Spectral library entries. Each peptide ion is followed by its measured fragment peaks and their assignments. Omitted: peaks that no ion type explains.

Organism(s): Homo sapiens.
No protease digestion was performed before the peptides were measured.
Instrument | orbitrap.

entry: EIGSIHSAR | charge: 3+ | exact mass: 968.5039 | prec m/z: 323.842
m/z, Relative, ion
175.1194, 134, y1
215.1395, 81, a2
225.0991, 36, int. HS
225.1239, 20, b2-H2O
246.1570, 35, y2
251.1511, 20, int. IH
315.1774, 51, y3-H2O
316.1631, 20, y3-NH3
333.1888, 338, y3
395.2055, 23, int. GSIH
452.2378, 104, y4-H2O
453.2191, 45, y4-NH3
470.2479, 1000, y4
583.3322, 155, y5
670.3624, 58, y6
709.3748, 88, y7-H2O
727.3836, 192, y7
$$$$
P(correct): 0.99

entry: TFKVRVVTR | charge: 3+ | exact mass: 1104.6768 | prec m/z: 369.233
m/z, Relative, ion
120.0811, 414, Imm-F
175.1194, 122, y1
221.1291, 260, a2
276.1688, 24, y2
375.2364, 35, y3
474.3054, 73, y4
613.3792, 73, y5-NH3
630.4042, 41, y5
712.4489, 99, y6-NH3
729.4774, 301, y6
840.5438, 195, y7-NH3
857.5696, 1000, y7
987.6115, 102, y8-NH3
1004.6383, 689, y8
$$$$
P(correct): 0.99

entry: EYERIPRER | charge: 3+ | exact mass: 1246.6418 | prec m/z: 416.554
m/z, Relative, ion
136.0760, 358, Imm-Y
175.1194, 173, y1
265.1190, 151, a2
275.1035, 36, b2-H2O
286.1521, 45, y2-H2O
304.1625, 44, y2
443.2370, 37, y3-NH3
540.2902, 346, y4-NH3
557.3173, 163, y4
560.2482, 189, b4-H2O
653.3745, 60, y5-NH3
670.4008, 128, y5
809.4749, 205, y6-NH3
826.5015, 214, y6
938.5201, 555, y7-NH3
944.4911, 60, b7
955.5450, 47, y7
1073.5378, 57, b8
1101.5824, 388, y8-NH3
1118.6096, 331, y8
1247.6509, 1000, prec
$$$$
P(correct): 0.99

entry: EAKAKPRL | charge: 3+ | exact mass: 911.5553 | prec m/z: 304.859
m/z, Relative, ion
193.1321, 184, y3^2+
271.1773, 72, y2-NH3
288.2040, 112, y2
311.1723, 77, b3-H2O
368.2294, 76, y3-NH3
382.2096, 399, b4-H2O
385.2568, 1000, y3
513.3515, 69, y4
584.3887, 247, y5
695.4576, 55, y6-NH3
712.4839, 64, y6
781.4644, 207, b7
$$$$
P(correct): 0.99